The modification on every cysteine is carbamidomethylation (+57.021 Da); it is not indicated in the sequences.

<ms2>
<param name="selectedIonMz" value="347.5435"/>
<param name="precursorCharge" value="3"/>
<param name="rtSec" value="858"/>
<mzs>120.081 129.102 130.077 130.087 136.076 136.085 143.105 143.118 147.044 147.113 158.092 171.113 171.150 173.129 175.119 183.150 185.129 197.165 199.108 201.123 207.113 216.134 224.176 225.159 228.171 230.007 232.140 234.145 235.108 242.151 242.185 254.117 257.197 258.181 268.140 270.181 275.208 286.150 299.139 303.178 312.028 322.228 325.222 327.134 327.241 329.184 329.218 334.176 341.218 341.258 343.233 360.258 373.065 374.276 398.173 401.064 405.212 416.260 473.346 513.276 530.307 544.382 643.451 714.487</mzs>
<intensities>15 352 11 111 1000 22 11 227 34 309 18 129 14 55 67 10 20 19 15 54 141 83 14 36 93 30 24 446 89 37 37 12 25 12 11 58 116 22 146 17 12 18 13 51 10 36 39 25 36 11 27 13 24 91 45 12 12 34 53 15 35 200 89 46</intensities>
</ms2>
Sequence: YYAVAVVKK (very high)
Error: +2.0 ppm | Bonds covered: 7 of 8 | Peptide ends: one end was not made by the enzyme
Fragment ions: 129.102 -> y1-H2O, 130.087 -> y1-NH3, 136.076 -> Y immonium, 143.118 -> AV-CO internal, 147.113 -> y1, 171.113 -> AV internal, 207.113 -> YA-CO internal, 228.171 -> VK internal, 235.108 -> YA internal, 242.151 -> AVA internal, 257.197 -> y2-H2O, 258.181 -> y2-NH3, 270.181 -> VAV internal, 275.208 -> y2, 299.139 -> a2, 322.228 -> y6++, 327.134 -> b2, 327.241 -> VVK internal, 334.176 -> YAV internal, 341.218 -> AVAV internal, 374.276 -> y3, 398.173 -> b3, 405.212 -> YAVA internal, 473.346 -> y4, 544.382 -> y5, 643.451 -> y6, 714.487 -> y7

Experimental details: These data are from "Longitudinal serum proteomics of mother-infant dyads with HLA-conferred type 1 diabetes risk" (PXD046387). Origin (species): Homo sapiens. Cleavage enzyme: trypsin. The instrument in this experiment was Q Exactive HF; ions were fragmented by HCD.